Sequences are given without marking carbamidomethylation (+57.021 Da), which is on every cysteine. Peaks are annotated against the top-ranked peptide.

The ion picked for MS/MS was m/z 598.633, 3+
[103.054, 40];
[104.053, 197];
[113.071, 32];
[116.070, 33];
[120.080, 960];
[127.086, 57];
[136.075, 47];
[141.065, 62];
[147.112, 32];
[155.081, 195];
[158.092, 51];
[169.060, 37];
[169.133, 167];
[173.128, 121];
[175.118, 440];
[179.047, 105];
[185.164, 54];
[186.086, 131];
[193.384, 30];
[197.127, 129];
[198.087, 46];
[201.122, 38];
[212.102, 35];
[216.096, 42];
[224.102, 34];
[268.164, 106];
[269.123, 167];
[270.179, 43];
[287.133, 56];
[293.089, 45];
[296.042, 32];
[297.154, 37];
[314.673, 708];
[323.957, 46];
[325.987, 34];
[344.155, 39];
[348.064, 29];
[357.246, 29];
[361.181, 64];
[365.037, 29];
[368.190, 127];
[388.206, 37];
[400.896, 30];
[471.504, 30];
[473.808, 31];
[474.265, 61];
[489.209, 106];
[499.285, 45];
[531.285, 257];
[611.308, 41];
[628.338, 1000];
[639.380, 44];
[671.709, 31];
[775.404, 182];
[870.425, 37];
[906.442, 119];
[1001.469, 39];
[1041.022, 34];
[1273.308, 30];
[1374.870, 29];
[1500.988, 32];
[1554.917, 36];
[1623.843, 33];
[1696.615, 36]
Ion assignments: 175.118 y1 +R, 361.181 y3 +AD, 474.265 y4 +I, 531.285 y5 +G, 628.338 y6 +P, 314.673 y6^2, 775.404 y7 +F, 388.206 y7^2, 906.442 y8 +M, 186.086 b2 +AN, 287.133 b3 +T, 499.285 b5 +VL, 344.155 y3-NH3, 611.308 y6-NH3, 169.060 b2-NH3, 269.123 b3-H2O, 368.190 b4-H2O, 870.425 b10-H2O, 1001.469 b11-H2O, 158.092 a2, 127.086 internal-PG-CO, 155.081 internal-PG, 173.128 internal-TV-CO, 198.087 internal-NT-H2O, 201.122 internal-TV, 216.096 internal-NT, 268.164 internal-PGI, 104.053 imm(M), 120.080 imm(F)
Peptide call: ANTVLSGGTSMFPGIADR
Match probability: 0.99
PTMs: none
Protein: Actin, putative (bma-act-5, A0A0K0JJB8)
Species: Brugia malayi
Observed mass: 1792.877 Da
Residues whose order the peaks leave open: A1-N2, V4-L5, S6-S10, A16-D17

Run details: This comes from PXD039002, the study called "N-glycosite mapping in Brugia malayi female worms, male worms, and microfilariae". Organism(s): Brugia malayi. Conditions of this sample: material: whole worms; time: adult female; treatment: PNGase F deglycosylation in 18O water; extract: total tryptic peptides (no enrichment). Proteolysis: trypsin. Data were collected with HCD fragmentation on Q Exactive.